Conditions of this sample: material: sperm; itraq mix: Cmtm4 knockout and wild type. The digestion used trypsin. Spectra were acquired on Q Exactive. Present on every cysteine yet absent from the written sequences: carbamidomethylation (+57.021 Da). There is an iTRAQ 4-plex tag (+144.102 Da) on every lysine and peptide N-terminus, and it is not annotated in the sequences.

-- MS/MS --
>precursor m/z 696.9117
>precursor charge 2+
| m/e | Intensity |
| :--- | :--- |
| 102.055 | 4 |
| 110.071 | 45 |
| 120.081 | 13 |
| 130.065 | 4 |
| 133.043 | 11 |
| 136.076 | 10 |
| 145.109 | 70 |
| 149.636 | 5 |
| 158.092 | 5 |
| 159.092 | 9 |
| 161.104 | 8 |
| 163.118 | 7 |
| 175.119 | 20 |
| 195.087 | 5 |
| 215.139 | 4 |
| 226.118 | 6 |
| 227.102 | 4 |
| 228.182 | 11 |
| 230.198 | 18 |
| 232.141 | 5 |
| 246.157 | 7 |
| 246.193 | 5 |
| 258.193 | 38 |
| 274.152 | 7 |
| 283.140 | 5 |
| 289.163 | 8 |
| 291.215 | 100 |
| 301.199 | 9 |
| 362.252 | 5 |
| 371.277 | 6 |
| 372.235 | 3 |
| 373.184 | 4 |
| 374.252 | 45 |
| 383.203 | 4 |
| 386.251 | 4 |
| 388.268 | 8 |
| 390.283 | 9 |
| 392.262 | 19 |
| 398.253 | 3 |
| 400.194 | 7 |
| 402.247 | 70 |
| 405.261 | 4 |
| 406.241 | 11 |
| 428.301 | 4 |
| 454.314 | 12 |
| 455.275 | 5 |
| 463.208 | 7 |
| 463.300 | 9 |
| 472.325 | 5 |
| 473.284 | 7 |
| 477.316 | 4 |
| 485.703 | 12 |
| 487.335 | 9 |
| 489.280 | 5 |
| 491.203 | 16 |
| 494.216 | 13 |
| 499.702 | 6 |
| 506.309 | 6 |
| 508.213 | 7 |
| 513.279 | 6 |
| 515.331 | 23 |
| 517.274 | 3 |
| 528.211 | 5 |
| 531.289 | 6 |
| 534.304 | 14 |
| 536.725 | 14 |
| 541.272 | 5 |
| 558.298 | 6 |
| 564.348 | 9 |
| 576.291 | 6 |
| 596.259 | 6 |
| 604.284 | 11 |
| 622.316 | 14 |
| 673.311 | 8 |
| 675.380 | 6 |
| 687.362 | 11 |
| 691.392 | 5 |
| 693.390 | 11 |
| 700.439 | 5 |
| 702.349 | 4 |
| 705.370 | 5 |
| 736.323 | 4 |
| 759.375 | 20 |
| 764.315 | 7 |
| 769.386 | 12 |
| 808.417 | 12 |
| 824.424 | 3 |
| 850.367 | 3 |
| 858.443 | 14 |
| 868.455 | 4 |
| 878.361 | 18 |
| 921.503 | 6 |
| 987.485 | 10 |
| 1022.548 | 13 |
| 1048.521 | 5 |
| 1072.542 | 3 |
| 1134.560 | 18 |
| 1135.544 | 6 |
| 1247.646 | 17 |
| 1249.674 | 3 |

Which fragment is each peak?
ion	m/z
y1	291.215
tag ion	145.109
y2-H2O	374.252
b1	258.193
y2	392.262
a1	230.198
y8	1022.548
b3-H2O	454.314
y6	808.417
y5	693.390
y3	463.300
y4	564.348
y7	921.503
b2	371.277
y5-H2O	675.380
b5	700.439
b3	472.325
E immonium	102.055

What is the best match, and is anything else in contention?
IITLDETATK, 99%

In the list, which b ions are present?
b1, b2, b3 and b5.